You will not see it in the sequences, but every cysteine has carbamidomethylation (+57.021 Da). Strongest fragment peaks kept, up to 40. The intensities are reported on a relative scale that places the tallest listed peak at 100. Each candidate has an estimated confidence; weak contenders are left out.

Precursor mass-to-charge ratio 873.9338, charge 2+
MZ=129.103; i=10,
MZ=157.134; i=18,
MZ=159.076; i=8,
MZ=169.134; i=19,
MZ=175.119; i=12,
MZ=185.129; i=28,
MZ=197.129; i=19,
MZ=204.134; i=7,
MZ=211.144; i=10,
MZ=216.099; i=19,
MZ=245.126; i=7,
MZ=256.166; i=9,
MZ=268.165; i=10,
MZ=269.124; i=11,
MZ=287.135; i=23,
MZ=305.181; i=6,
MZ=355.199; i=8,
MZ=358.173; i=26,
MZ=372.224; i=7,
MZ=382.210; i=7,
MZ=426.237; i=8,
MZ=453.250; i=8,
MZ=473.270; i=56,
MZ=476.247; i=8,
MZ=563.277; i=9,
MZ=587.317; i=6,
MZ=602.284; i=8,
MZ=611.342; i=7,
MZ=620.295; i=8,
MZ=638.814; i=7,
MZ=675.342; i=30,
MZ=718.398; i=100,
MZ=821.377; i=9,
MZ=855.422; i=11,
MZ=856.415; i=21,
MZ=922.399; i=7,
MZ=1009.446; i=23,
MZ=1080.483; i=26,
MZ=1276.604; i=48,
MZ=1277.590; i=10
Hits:
1) ALASGAPVASTSNGSGSGAGK (prob. 99%)
Elemental formula: C70H119N23O29; Calculated monoisotopic mass: 1745.8544 Da; Precursor error: -0.8 ppm; Intensity explained: 43%; Cleavages seen: 10 of 20; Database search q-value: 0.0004; Protein: ADP-ribosylation factor-binding protein GGA1 (NCU06105, Q7S5I2); Protein's organism: Neurospora crassa
Peak identities:
MZ=129.103; i=10; ion=y1-H2O,
MZ=157.134; i=18; ion=a2,
MZ=159.076; i=8; ion=?,
MZ=169.134; i=19; ion=?,
MZ=175.119; i=12; ion=?,
MZ=185.129; i=28; ion=b2,
MZ=197.129; i=19; ion=?,
MZ=204.134; i=7; ion=y2,
MZ=211.144; i=10; ion=?,
MZ=216.099; i=19; ion=ASG internal,
MZ=245.126; i=7; ion=?,
MZ=256.166; i=9; ion=b3,
MZ=268.165; i=10; ion=APV internal,
MZ=269.124; i=11; ion=?,
MZ=287.135; i=23; ion=ASGA internal,
MZ=305.181; i=6; ion=?,
MZ=355.199; i=8; ion=PVAS internal,
MZ=358.173; i=26; ion=?,
MZ=372.224; i=7; ion=?,
MZ=382.210; i=7; ion=b5-H2O,
MZ=426.237; i=8; ion=?,
MZ=453.250; i=8; ion=b6-H2O,
MZ=473.270; i=56; ion=?,
MZ=476.247; i=8; ion=y6,
MZ=563.277; i=9; ion=y7,
MZ=587.317; i=6; ion=?,
MZ=602.284; i=8; ion=y8-H2O,
MZ=611.342; i=7; ion=?,
MZ=620.295; i=8; ion=y8,
MZ=638.814; i=7; ion=y15++,
MZ=675.342; i=30; ion=?,
MZ=718.398; i=100; ion=?,
MZ=821.377; i=9; ion=y10,
MZ=855.422; i=11; ion=?,
MZ=856.415; i=21; ion=?,
MZ=922.399; i=7; ion=?,
MZ=1009.446; i=23; ion=y12,
MZ=1080.483; i=26; ion=y13,
MZ=1276.604; i=48; ion=y15,
MZ=1277.590; i=10; ion=?

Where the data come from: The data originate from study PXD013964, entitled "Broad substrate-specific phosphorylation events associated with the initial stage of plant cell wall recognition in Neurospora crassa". Sample species: Neurospora crassa. The sample: strain: FGSC 2489; genotype: wild type; medium: Vogel's salts, pre-grown on 2% sucrose; treatment: cellobiose; dose: 0.5%; time: 2 minute. The protease here was trypsin. Mass spectrometer: Q Exactive.